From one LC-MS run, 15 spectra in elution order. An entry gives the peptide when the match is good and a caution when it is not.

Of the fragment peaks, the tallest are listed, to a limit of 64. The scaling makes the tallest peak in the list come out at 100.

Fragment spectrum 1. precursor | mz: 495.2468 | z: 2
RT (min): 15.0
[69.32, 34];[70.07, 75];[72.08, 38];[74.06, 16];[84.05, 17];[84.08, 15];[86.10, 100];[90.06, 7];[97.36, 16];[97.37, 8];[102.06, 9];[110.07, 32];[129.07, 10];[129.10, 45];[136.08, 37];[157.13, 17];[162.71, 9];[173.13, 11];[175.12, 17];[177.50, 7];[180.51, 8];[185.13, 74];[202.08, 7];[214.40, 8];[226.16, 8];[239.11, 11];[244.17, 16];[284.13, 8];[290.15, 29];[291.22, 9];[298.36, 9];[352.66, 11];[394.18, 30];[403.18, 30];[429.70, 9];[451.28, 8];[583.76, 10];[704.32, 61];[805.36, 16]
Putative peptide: LATPTTDDR, 0.45
Fragment matches: 175.12: y(1) | 290.15: y(2) | 704.32: y(6) | 352.66: y(6)^2 | 805.36: y(7) | 403.18: y(7)^2 | 185.13: b(2) | 394.18: y(7)-H2O^2 | 429.70: y(8)-H2O^2 | 157.13: a(2) | 70.07: imm. P | 74.06: imm. T | 86.10: imm. L/I

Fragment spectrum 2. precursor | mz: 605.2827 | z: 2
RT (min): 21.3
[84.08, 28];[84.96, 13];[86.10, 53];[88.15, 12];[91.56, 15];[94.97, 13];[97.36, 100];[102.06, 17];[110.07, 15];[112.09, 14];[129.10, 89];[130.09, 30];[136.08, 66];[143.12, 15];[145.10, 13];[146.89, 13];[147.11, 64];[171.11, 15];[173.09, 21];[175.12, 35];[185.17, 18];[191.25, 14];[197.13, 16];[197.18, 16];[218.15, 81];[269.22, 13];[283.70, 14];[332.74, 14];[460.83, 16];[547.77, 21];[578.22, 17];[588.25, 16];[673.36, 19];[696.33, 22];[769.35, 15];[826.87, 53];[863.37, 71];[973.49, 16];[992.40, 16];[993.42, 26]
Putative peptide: DRFMSPEEAK, 0.70
Fragment matches: 147.11: y(1) | 218.15: y(2) | 547.77: y(9)^2 | 863.37: b(7) | 129.10: y(1)-H2O | 130.09: y(1)-NH3 | 84.08: imm. K-NH3 | 102.06: imm. E | 112.09: imm. R-NH3

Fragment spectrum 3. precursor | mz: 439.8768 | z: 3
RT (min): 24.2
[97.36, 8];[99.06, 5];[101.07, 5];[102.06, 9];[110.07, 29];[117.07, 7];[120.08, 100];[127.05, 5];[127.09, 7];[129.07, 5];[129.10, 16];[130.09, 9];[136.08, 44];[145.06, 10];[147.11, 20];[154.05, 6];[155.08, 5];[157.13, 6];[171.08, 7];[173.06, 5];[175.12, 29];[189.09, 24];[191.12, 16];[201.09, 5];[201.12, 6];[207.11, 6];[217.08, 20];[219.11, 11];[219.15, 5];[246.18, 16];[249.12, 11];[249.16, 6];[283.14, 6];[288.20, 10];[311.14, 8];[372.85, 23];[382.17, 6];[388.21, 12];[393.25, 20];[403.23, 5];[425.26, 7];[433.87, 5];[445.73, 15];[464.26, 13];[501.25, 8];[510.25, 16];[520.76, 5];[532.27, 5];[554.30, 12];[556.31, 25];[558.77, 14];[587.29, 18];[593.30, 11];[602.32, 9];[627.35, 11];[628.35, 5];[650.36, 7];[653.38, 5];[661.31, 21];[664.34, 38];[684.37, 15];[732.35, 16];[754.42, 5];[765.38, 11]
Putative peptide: GSGPEDMAEIRR, 0.95
PTMs: none
Intensity explained: 24%
Source protein: Polyhydroxyalkonate synthesis repressor, PhaR (Pden_0960, A1B0M7)
Residues: 172-183
Protein's organism: Paracoccus denitrificans
Fragment matches: 175.12: y(1) | 388.21: y(6)^2 | 445.73: y(7)^2 | 510.25: y(8)^2 | 558.77: y(9)^2 | 372.85: y(9)^3 | 587.29: y(10)^2 | 145.06: b(2) | 556.31: y(4)-NH3 | 627.35: y(5)-NH3 | 501.25: y(8)-H2O^2 | 127.05: b(2)-H2O | 117.07: a(2) | 433.87: p-H2O^3 | 102.06: imm. E

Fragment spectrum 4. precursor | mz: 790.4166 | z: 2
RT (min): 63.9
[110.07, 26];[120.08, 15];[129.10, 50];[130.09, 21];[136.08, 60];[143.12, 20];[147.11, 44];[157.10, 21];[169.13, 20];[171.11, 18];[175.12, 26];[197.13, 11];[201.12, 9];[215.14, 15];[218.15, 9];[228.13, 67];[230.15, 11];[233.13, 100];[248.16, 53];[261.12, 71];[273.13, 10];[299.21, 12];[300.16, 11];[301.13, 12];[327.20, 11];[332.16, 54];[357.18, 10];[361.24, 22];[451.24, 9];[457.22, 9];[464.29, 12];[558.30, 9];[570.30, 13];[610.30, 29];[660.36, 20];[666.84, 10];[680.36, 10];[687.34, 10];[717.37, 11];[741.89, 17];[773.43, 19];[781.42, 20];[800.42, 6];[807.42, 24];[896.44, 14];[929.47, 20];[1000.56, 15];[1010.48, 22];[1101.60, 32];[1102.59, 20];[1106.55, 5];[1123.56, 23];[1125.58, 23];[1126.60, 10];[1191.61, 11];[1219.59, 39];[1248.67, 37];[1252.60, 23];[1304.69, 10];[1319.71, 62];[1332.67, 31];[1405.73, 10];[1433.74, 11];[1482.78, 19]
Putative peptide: unassigned
Part of the spectrum fits: TFHAIWQSSGQPVELEAQSPR (3+), giving 175.12: y(1) | 558.30: y(5) | 570.30: b(5) | 687.34: y(6) | 800.42: y(7) | 929.47: y(8)

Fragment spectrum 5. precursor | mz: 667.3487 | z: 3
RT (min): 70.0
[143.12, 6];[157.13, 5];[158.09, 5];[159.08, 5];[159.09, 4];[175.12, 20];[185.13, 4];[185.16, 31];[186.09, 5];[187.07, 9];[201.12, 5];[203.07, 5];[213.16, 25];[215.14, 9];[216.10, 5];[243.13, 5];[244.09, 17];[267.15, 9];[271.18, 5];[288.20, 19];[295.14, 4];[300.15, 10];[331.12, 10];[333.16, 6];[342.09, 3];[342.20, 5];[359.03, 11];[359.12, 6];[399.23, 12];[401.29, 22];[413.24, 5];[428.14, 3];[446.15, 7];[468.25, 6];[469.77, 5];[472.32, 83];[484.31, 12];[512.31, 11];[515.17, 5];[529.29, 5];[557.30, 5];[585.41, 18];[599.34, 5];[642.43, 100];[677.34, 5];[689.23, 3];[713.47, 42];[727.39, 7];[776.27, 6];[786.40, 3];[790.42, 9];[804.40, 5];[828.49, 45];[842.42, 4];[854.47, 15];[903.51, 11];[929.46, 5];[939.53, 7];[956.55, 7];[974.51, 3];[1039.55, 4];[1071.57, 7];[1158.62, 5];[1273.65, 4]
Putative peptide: VLEGLSGANSDQDAGIAIIR isolated at M+1, 0.90
PTMs: none
Intensity explained: 81%
Fragment matches: 175.12: y(1) | 288.20: y(2) | 401.29: y(3) | 472.32: y(4) | 585.41: y(5) | 642.43: y(6) | 713.47: y(7) | 828.49: y(8) | 956.55: y(9) | 1071.57: y(10) | 1158.62: y(11) | 213.16: b(2) | 342.20: b(3) | 399.23: b(4) | 512.31: b(5) | 599.34: b(6) | 727.39: b(8) | 158.09: y(1)-NH3 | 271.18: y(2)-NH3 | 939.53: y(9)-NH3 | 469.77: y(9)-H2O^2 | 185.16: a(2) | 484.31: a(5) | 157.13: int(IA-CO) | 159.08: int(EG-CO) | 185.13: int(IA) | 186.09: int(AN) | 187.07: int(EG) | 201.12: int(LS) | 203.07: int(SD) | 215.14: int(LE-CO) | 216.10: int(SGA) | 243.13: int(LE) | 244.09: int(DQ) | 300.15: int(LEG) | 331.12: int(SDQ) | 359.12: int(DQD) | 413.24: int(LEGL) | 446.15: int(SDQD)

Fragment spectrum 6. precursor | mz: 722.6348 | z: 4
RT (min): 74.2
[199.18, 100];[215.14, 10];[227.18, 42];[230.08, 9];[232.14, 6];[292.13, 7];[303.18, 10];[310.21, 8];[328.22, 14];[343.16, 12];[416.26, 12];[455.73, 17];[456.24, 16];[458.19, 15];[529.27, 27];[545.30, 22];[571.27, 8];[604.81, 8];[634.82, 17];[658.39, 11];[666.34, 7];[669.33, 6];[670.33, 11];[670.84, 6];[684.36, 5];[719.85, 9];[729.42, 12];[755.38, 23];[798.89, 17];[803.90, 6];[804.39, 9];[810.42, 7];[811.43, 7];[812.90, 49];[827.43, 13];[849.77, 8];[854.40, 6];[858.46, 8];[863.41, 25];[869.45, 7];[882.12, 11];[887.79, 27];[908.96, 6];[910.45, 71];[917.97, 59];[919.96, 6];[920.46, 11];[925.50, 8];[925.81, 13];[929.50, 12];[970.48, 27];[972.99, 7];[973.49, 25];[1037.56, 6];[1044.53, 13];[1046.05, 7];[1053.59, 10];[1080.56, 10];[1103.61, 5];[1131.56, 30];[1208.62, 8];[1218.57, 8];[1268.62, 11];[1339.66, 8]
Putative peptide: no reliable match
Part of the spectrum fits: LITLESATEGAGIPFHPGAER (3+), giving 227.18: b(2) | 328.22: b(3) | 529.27: y(5) | 910.45: y(8) | 1080.56: y(10) | 1208.62: y(12)

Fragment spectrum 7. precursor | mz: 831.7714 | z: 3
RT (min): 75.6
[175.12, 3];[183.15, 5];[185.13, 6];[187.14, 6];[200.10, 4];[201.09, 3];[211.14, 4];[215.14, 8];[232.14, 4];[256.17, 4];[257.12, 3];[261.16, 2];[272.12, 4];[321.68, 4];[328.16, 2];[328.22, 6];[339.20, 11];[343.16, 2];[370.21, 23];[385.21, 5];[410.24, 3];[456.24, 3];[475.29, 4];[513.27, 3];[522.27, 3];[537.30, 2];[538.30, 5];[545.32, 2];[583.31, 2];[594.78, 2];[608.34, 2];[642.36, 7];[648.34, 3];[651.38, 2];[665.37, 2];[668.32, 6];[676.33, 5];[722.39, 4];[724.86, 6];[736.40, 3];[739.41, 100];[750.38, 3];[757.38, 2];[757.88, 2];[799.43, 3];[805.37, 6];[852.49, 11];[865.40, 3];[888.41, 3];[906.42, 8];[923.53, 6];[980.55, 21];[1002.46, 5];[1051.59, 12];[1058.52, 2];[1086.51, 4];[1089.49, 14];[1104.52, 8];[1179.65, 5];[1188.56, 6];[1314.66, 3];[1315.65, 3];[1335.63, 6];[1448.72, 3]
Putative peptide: no reliable match

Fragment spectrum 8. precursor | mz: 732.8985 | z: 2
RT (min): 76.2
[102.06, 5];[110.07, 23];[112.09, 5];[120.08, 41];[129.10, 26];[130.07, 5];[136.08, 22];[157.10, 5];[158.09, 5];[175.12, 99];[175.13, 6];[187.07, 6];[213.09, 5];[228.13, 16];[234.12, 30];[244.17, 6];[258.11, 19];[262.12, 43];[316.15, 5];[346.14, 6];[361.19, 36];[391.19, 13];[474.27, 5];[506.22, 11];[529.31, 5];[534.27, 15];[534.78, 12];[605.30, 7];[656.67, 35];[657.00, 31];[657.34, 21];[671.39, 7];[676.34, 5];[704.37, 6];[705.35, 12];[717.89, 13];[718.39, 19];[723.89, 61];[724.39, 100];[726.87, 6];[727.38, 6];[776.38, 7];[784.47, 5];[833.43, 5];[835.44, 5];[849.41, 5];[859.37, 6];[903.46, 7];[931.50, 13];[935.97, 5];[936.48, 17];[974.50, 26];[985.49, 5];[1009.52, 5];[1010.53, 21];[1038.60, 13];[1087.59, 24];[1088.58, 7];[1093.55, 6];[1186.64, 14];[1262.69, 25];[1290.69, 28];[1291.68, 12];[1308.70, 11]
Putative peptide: none found

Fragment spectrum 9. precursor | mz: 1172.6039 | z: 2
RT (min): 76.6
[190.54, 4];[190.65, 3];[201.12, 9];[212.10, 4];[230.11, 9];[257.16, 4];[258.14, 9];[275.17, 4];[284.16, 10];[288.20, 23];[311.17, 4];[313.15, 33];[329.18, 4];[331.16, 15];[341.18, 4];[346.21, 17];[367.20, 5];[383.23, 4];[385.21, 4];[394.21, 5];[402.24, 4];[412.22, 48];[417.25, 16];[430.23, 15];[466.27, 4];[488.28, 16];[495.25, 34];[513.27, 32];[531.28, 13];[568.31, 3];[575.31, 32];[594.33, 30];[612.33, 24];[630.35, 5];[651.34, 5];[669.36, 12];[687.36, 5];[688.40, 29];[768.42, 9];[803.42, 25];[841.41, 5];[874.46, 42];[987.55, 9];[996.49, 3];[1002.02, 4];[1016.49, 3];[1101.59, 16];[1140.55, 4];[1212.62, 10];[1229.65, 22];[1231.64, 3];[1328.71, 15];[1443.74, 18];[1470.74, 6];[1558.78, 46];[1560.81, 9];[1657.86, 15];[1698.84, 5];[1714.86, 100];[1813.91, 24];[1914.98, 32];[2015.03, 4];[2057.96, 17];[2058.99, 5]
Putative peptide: none found

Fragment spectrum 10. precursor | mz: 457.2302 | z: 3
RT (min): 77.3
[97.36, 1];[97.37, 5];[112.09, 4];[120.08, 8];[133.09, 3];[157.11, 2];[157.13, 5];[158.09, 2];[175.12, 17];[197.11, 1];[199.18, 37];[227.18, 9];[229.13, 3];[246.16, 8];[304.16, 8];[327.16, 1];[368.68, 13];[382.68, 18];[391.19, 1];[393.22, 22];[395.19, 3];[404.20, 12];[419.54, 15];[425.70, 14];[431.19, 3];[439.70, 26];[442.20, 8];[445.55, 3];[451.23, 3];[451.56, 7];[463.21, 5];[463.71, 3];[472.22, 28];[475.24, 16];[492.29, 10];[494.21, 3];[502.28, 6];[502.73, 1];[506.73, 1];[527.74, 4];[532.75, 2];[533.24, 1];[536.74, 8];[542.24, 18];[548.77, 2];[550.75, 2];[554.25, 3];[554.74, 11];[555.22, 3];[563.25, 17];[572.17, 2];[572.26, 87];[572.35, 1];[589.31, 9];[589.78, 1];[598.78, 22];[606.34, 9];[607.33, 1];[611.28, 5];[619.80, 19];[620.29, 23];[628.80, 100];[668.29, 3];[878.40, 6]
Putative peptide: no reliable match

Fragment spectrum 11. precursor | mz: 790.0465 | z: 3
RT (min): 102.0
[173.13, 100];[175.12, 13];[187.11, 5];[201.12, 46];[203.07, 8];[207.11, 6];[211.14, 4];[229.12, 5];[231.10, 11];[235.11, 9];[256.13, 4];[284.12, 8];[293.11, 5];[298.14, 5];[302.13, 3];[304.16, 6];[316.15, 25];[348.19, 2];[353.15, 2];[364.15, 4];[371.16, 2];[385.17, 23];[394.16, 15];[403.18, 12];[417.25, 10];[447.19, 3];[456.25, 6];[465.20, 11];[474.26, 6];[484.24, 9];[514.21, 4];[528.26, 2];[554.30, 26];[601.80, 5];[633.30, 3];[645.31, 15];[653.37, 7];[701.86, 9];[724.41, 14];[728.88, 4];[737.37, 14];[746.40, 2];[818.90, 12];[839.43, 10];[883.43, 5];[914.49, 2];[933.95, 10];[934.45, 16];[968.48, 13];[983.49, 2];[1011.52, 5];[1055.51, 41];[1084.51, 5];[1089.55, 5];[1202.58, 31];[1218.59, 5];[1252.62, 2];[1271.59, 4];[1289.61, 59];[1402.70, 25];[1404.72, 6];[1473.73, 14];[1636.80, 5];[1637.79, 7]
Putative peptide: unknown

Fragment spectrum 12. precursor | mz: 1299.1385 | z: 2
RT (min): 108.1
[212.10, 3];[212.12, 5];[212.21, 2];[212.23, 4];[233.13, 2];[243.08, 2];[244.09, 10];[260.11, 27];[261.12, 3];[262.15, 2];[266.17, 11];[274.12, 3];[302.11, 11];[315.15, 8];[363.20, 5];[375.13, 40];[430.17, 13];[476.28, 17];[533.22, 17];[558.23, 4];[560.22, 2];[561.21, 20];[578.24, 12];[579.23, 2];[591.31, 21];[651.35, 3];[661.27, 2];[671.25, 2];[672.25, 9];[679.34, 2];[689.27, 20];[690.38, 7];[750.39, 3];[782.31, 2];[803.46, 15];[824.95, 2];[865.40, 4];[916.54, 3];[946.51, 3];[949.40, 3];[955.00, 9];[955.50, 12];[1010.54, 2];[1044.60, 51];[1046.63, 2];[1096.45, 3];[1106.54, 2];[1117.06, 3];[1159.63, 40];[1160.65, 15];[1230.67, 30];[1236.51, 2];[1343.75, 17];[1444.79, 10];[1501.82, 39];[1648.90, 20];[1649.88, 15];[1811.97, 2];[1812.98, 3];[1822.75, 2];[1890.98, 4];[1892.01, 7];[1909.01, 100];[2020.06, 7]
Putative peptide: no confident match

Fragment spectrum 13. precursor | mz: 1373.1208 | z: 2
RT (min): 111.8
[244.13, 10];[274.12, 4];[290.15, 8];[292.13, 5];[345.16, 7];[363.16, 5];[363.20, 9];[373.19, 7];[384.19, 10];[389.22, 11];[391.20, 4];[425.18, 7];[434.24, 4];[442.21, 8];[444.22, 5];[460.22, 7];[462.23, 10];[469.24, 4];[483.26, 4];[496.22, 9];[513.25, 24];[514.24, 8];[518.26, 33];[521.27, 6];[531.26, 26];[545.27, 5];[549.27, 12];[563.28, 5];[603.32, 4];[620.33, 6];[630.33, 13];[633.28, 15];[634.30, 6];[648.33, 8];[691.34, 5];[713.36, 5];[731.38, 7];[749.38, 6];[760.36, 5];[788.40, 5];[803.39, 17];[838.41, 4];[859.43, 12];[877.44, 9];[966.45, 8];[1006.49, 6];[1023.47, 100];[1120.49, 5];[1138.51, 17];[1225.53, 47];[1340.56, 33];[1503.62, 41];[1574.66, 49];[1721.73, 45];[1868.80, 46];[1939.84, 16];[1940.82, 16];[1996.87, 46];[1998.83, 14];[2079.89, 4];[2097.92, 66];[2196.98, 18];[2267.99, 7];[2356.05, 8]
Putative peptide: not identified

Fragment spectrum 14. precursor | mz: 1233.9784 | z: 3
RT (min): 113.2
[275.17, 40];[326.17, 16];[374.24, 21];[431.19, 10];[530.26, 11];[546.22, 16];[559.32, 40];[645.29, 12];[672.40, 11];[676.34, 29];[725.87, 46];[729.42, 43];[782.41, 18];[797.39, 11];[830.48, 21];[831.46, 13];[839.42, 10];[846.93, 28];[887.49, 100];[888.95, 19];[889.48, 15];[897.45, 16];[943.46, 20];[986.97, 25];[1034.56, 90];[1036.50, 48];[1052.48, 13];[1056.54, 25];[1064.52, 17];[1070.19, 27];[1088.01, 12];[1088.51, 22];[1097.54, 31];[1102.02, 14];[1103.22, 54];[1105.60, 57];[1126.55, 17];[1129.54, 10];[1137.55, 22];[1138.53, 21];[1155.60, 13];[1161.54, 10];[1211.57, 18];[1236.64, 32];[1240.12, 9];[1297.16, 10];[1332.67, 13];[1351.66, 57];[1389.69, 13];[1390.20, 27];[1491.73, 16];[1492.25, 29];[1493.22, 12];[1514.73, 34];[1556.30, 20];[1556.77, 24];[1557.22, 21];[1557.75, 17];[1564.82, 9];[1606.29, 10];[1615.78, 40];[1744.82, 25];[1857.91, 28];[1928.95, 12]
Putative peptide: not identified

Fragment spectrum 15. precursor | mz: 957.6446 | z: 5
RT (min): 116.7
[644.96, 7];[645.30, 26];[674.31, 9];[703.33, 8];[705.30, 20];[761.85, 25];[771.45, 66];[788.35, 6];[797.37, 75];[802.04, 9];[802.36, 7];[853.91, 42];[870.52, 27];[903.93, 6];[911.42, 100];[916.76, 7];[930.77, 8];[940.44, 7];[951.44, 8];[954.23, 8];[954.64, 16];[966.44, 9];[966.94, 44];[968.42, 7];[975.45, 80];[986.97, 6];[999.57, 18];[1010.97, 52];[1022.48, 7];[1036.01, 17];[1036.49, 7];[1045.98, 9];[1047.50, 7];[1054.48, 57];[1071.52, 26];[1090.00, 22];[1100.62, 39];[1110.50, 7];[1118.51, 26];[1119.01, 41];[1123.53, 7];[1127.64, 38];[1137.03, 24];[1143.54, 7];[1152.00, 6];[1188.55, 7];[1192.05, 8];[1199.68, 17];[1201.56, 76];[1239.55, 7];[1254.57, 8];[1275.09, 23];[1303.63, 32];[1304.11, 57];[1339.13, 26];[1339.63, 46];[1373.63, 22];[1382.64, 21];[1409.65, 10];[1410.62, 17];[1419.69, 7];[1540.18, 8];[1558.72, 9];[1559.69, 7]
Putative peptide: none found

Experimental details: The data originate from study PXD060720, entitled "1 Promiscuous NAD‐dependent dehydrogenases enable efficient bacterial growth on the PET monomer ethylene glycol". The sample was prepared from Paracoccus denitrificans SD1. The sample: material: cells. Proteins were cut into peptides with trypsin. Instrument: Orbitrap Exploris 480; fragmentation: HCD.